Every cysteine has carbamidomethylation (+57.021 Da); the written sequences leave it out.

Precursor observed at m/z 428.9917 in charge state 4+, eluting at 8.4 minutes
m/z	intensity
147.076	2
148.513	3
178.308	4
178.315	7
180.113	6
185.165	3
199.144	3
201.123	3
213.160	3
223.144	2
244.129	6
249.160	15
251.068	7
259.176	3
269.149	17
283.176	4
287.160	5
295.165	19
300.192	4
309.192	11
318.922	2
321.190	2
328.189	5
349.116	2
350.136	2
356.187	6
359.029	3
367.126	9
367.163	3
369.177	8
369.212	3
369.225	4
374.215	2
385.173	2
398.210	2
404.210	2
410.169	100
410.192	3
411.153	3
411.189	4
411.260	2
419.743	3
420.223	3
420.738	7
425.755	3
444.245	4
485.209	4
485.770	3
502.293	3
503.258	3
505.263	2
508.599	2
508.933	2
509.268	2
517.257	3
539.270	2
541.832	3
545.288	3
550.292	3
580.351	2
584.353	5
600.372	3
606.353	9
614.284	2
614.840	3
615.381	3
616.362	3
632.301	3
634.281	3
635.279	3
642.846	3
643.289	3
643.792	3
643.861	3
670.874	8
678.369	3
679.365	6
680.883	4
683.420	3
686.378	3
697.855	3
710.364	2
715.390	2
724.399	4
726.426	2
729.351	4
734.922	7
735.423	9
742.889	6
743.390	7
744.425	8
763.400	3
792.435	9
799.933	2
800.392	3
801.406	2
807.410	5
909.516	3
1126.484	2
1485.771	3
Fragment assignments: y11 2+ = 686.378, z3 +KDK = 374.215, z4 +E = 503.258, z5 +E = 632.301, z6 +P = 729.351, z8 2+ +KI = 485.770, z9 2+ +E = 550.292, z11 2+ +QK = 678.369, z12 2+ +E = 742.889, b2 +VL = 213.160, c5 = 615.381, c6 +E = 744.425, c9 2+ +KIP = 541.832, c10 2+ +E = 606.353, c11 2+ +E = 670.874, c12 2+ +K = 734.922, c13 2+ +D = 792.435, y2-H2O = 244.129, z12+H = 1485.771, a2 = 185.165, c12 2+ isotope = 735.423, z12 2+ isotope = 743.390
Candidate peptides: {"VLEQKEKIPEEKDK": 0.99}
Molecular formula: C75H129N19O26
Intensity explained: 21%
Bond coverage: 10 of 13
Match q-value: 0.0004
Source protein: Microtubule-associated protein 1A (MAP1A, P78559)
Residues: 1484-1497
Observed mass: 1711.938 Da
Order taken from the database: V1-L2, Q4-K5, K7-I8

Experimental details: The sample was sourced from Homo sapiens. The proteins had been digested by trypsin. Instrument: Orbitrap Fusion Lumos, EThcD.